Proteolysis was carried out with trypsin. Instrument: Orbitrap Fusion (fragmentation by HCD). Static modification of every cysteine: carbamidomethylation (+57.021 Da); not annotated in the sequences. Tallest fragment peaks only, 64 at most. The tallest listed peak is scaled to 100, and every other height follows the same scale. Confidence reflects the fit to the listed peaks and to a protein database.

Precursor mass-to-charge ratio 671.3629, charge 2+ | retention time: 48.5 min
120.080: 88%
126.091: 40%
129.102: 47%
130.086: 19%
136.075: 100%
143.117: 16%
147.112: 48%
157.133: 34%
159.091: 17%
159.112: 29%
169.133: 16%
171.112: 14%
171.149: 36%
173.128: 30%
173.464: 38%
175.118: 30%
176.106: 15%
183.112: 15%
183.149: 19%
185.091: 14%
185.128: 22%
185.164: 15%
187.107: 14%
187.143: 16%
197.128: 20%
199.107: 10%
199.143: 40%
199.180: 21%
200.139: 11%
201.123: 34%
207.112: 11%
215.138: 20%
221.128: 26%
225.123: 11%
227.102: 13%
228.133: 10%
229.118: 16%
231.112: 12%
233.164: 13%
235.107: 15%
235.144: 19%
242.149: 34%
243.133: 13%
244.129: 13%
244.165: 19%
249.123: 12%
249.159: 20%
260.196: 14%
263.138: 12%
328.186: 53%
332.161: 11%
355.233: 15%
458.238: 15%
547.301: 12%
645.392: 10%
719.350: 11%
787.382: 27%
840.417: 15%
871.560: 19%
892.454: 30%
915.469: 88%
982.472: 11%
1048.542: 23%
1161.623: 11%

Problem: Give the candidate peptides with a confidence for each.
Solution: {"VVEVPVGDAMIGR": 0.98}

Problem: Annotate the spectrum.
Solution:
- 171.149: a(2)
- 175.118: y(1)
- 199.143: b(2)
- 328.186: b(3)
- 458.238: y(9) 2+
- 547.301: y(5)
- 719.350: y(7)
- 915.469: y(9)

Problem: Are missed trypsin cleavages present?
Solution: There are none.

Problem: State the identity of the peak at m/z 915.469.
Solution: Ion: y(9). m/z: 915.469. Corresponds to the last 9 residues (PVGDAMIGR), charge 1+.